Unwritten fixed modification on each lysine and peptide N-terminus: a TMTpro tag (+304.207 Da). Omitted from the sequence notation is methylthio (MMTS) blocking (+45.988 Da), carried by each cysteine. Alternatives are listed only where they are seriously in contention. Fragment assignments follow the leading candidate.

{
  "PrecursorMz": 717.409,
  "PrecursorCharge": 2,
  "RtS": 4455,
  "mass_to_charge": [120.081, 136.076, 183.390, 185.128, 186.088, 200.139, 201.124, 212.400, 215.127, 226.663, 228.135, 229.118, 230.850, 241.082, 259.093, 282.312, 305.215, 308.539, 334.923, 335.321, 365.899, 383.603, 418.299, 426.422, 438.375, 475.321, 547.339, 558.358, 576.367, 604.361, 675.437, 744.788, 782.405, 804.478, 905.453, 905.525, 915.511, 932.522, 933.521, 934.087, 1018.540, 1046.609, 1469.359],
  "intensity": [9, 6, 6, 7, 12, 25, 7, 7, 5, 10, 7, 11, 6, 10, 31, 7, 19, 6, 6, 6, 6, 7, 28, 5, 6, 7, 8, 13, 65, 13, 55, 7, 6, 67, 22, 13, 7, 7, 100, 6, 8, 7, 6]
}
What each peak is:
933.521 → b(6)+
804.478 → b(5)+
576.367 → b(3)+
675.437 → b(4)+
259.093 → EE internal
418.299 → b(1)+
200.139 → NL-CO internal
305.215 → intact tag
558.358 → b(3)-H2O+
905.525 → a(6)+
186.088 → AN internal
229.118 → VE internal
241.082 → EE-H2O internal
475.321 → b(2)+
1046.609 → b(7)+
185.128 → y(2)-H2O+
201.124 → TV internal
228.135 → NL internal
915.511 → b(6)-H2O+
Possible identities:
* LGTVEELANLA [99%]
Modified residues: only the fixed ones
Formula: C57[13C]7H109N13[15N]2O21
Calculated mass: 1432.8098 Da
Intensity explained: 73%
Bonds covered: 7 of 10
Measured neutral mass: 1432.803 Da

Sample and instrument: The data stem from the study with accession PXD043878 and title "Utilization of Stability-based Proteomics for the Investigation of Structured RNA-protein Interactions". Species: Homo sapiens. Recorded for this sample: strain: LNCaP; material: nuclear lysate. The peptides come from proteins digested with trypsin. Acquired on Orbitrap Exploris 480 with HCD.